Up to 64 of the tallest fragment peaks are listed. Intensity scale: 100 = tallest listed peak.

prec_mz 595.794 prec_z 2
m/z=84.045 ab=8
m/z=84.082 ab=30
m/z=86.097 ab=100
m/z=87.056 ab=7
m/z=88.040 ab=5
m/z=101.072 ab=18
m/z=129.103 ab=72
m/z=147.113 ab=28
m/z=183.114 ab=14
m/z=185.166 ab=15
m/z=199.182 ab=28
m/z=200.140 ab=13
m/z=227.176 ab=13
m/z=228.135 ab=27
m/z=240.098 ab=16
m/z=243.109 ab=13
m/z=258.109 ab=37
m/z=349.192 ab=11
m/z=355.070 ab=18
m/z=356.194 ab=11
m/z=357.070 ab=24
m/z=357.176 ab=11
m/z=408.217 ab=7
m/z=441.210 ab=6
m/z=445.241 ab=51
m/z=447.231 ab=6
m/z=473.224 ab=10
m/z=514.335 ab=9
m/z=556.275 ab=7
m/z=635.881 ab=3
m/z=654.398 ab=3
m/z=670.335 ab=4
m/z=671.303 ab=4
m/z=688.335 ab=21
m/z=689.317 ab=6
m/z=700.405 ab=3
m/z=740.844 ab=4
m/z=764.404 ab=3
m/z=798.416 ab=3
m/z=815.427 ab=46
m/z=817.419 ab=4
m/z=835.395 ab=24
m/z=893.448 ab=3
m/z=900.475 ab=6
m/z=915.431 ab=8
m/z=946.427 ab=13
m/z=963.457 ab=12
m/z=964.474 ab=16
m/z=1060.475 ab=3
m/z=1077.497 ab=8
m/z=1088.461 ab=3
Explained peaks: 147.113 y1+ +K, 445.241 y4+ +PNS, 835.395 y7+ +FNE, 963.457 y8+ +Q, 1077.497 y9+ +N, 228.135 b2+ +IN, 356.194 b3+ +Q, 129.103 y1-H2O+, 556.275 y5-H2O+, 671.303 y6-NH3+, 946.427 y8-NH3+, 473.224 y8-H2O++, 1060.475 y9-NH3+, 200.140 a2+, 243.109 internal NQ, 84.045 imm(E-H2O), 84.082 imm(K-NH3), 86.097 imm(L/I), 87.056 imm(N), 101.072 imm(Q)
ID: INQFNEPNSK
Posterior probability: 99%
Explained intensity: 56%
Backbone bonds with an ion: 5 of 9
Source protein: Chromatin remodeling protein (PF3D7_1104200, Q8IIW0)
Position in protein: 685-694
Order not fixed by the main ion series: F4-E6, P7-S9

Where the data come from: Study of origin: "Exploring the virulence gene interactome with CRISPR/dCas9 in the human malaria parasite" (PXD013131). The analysed material came from Plasmodium falciparum 3D7. Sample details: strain: 3D7. The proteins were cleaved with trypsin. Acquisition: HCD on Q Exactive HF-X.